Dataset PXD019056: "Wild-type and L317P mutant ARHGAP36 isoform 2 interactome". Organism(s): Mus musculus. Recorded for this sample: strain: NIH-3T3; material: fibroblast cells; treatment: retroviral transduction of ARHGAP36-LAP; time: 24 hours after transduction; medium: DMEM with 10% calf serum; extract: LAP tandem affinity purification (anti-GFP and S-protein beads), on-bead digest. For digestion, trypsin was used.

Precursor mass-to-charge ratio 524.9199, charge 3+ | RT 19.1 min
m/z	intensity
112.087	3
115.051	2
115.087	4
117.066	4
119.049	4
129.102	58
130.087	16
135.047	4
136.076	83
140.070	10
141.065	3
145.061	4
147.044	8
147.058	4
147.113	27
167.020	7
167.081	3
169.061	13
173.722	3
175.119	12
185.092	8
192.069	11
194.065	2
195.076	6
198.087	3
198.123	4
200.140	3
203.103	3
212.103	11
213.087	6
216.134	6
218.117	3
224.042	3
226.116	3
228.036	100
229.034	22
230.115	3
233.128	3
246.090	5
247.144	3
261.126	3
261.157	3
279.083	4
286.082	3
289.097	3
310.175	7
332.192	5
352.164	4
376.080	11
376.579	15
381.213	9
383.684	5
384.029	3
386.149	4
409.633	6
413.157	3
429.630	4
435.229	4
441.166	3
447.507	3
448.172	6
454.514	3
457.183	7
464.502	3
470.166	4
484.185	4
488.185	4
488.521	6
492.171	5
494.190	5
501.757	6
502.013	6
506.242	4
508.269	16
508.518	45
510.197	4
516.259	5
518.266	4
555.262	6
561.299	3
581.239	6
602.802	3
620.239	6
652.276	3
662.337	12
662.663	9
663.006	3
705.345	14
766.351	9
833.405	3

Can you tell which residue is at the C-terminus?
Lysine (K)

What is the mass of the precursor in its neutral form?
(m/z − 1.00728) × 3 = 1571.738 Da.

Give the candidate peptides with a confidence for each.
YPNC[Propionamide]AYKTTQANK, 99%

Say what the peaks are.
136.076 is Imm-Y, 129.102 is y1-H2O, 147.113 is y1, 130.087 is y1-NH3, 705.345 is y12^2+, 662.337 is y6, 457.183 is internal PNC[Propionamide]A, 620.239 is b5, 332.192 is y3, 386.149 is internal PNC[Propionamide], 561.299 is y5, 261.126 is b2, 233.128 is a2, 261.157 is y2

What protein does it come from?
Ribonuclease pancreatic (RNASE1, P61823, Bos taurus), residues 118 to 130.

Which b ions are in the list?
b2 and b5.